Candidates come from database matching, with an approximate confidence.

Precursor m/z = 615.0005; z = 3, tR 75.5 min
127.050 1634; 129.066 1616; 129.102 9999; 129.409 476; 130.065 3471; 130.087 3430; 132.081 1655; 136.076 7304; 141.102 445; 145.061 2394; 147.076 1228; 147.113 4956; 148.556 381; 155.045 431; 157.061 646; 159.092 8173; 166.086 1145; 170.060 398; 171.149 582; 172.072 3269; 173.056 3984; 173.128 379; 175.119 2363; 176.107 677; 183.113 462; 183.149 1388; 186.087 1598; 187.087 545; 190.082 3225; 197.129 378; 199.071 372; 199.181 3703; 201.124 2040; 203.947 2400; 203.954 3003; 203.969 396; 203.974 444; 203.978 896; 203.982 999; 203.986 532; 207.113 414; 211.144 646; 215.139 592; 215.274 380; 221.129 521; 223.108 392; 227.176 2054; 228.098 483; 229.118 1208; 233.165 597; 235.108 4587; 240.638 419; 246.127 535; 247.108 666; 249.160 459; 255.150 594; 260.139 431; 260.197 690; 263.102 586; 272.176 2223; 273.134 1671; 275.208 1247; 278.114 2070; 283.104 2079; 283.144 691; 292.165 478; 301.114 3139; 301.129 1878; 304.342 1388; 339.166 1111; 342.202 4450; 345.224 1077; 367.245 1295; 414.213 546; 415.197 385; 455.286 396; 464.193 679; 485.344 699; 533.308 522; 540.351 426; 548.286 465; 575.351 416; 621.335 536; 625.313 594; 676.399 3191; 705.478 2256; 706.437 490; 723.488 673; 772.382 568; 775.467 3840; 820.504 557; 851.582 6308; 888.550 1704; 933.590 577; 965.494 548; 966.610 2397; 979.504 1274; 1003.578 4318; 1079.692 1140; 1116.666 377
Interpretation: DGQYNWLDPLRPIKK (0.99)
Modifications: none
Precursor mass error: +0.5 ppm
Matched intensity: 39%
Backbone bonds with an ion: 8 of 14
Order not fixed by the main ion series: D1-G2, Y4-W6, P9-R11, P12-I13
Fragment assignments: {"y1": 147.11, "y2": 275.21, "y4": 485.34, "y7": 851.58, "y8": 966.61, "y9": 1079.69, "y9 2+": 540.35, "b2": 173.06, "b3": 301.11, "y1-H2O": 129.10, "y1-NH3": 130.09, "b2-H2O": 155.05, "b3-H2O": 283.10, "a2": 145.06, "internal PLR": 367.25, "internal NWL": 414.21, "internal WLD": 415.20, "internal YNW": 464.19, "internal PLRPIK": 705.48, "Imm-Y": 136.08, "Imm-W": 159.09}

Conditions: Proteins were digested with trypsin. The data come from Q Exactive.